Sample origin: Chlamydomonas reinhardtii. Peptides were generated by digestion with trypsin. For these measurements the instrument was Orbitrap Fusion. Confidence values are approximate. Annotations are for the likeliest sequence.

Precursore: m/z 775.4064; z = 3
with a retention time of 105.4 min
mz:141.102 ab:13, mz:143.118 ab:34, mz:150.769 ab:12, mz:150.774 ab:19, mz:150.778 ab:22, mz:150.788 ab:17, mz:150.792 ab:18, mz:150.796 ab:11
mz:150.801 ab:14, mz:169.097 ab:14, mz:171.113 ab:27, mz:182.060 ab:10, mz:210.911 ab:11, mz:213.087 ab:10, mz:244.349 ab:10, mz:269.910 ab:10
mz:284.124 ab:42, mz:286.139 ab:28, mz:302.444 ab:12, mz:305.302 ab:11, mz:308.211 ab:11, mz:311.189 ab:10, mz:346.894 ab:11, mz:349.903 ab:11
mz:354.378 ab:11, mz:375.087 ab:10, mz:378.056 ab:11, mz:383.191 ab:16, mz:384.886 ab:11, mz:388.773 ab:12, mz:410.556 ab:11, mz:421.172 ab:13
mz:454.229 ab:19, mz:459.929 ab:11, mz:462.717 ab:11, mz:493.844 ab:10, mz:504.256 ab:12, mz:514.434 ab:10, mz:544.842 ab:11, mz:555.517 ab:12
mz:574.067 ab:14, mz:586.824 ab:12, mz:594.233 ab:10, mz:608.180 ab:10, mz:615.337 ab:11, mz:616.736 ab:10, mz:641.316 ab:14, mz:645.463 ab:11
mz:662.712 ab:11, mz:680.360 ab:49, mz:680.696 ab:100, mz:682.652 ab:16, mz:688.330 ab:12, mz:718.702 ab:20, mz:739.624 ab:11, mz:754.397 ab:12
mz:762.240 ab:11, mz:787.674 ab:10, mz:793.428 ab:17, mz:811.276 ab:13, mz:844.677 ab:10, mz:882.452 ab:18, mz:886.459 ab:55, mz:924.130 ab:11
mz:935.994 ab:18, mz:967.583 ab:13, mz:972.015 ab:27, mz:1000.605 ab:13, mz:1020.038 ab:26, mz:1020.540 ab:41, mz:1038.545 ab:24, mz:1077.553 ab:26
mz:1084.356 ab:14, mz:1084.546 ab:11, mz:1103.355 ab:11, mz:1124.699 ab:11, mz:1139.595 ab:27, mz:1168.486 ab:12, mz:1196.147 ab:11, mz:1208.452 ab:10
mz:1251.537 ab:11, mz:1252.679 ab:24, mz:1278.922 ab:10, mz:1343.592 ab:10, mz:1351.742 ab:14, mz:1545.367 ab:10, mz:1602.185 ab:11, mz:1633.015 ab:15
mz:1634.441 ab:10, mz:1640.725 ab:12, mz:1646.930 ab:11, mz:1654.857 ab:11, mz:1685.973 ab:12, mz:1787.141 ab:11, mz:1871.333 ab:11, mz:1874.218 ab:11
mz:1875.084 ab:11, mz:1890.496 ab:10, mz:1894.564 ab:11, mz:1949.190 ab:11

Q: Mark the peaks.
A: y4 = 504.256, y5 = 641.316, y6 = 754.397, y7 = 882.452, y9 = 1038.545, y10 = 1139.595, y11 = 1252.679, y12 = 1351.742, y14++ = 793.428, y16++ = 886.459, y17++ = 935.994, y19++ = 1020.038, y19+++ = 680.360, y20++ = 1077.553, y20+++ = 718.702, b2 = 171.113, b3 = 286.139, b4 = 383.191, b5 = 454.229, a2 = 143.118, int(DPA) = 284.124, int(ADYA) = 421.172, y19+++ M+1 = 680.696, y19++ M+1 = 1020.540

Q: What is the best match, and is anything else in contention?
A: AVDPAVADYAVITGVQIHNWGK (prob. 0.99)